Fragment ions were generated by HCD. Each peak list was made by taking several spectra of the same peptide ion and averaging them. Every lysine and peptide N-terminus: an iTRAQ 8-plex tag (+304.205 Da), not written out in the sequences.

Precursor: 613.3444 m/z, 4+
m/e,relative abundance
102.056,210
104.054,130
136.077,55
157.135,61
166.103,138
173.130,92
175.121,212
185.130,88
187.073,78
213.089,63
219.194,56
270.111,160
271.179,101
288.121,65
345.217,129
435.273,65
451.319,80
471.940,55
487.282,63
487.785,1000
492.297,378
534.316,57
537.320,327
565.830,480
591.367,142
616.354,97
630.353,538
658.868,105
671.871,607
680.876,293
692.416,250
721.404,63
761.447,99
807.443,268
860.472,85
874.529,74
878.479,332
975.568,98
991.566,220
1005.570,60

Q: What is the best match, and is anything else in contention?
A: RIDVADVGETVLADTVGFIR [high, 99%]

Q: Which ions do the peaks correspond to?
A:
mz,ion
487.785,b6++
671.871,b10-H2O++
630.353,b9++
565.830,b8++
492.297,y4
878.479,y8
537.320,b7++
680.876,b10++
807.443,y7
692.416,y6
991.566,y9
175.121,y1
102.056,Imm-E
270.111,int GET-H2O
591.367,y5
345.217,b3++
271.179,y2-NH3
185.130,int LA
860.472,y8-H2O
187.073,int AD
288.121,int GET
435.273,y3
487.282,y9-H2O++
721.404,b11-H2O++
157.135,int LA-CO

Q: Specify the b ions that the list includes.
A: b3, b6, b7, b8, b9 and b10.